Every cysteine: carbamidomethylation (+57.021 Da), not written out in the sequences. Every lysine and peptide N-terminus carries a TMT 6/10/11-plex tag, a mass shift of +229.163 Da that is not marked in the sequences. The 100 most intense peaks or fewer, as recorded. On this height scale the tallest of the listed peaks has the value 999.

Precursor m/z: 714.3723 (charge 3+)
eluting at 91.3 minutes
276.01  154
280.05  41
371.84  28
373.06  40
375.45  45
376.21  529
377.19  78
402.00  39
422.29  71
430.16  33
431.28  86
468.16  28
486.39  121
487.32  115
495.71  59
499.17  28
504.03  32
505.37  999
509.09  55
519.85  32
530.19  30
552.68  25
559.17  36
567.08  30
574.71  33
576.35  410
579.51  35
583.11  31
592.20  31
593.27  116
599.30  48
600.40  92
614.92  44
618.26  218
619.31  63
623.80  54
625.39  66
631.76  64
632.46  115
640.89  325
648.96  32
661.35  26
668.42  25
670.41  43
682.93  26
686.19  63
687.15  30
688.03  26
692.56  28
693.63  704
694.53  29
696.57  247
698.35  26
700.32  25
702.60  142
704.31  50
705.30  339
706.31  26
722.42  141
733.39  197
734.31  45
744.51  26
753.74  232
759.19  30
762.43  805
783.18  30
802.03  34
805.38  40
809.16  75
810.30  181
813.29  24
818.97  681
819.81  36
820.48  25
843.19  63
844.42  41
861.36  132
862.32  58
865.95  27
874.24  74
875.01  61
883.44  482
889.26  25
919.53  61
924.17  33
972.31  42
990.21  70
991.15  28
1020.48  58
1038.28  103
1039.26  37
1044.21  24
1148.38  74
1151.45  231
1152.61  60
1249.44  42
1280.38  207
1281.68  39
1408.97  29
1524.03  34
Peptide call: SLYESDNLEQDLEK [0.99]
Mods: only the fixed ones; Chemical formula: C87[13C]8H151N19[15N]2O34; Precursor mass error: +0.4 ppm; Share of listed intensity explained: 62%; From protein: Angiotensin-converting enzyme (Ace, P09470); Precursor neutral mass: 2140.095 Da
Peak identities:
y1 376.21
y1 iso1 377.19
b2 430.16
y5^2+ 431.28
y2 505.37
b8^2+ 576.35
b3 593.27
y3-H2O or y8-H2O^2+ 600.40
y3 618.26
y3 iso1 619.31
b9^2+ 640.89
b4-H2O 704.31
b10^2+ 705.30
b4 722.42
y4 733.39
y4 iso1 734.31
b11-H2O^2+ or b11-NH3^2+ 753.74
b11^2+ 762.43
b12-H2O^2+ or b12-NH3^2+ 810.30
b12^2+ 818.97
y5 861.36
y5 iso1 862.32
b13^2+ 883.44
b7 1038.28
b7 iso1 1039.26
b8 1151.45
b8 iso1 1152.61
b9 1280.38

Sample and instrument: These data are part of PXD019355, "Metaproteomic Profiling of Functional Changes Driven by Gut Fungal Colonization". Taxon: Mus musculus. Jejunal tissue lysed by bead-beating, trypsin digested, TMT 6-plex labelled, C18 nanoLC 120 min gradient, Orbitrap Fusion Lumos with MS2 and MS3 (SPS) acquisition. Conditions of this sample: material: jejunal tissue. For digestion, trypsin was used. Spectra were acquired by CID fragmentation; the instrument was Orbitrap Fusion Lumos. MS2 resolution: low (0.5 m/z tolerance).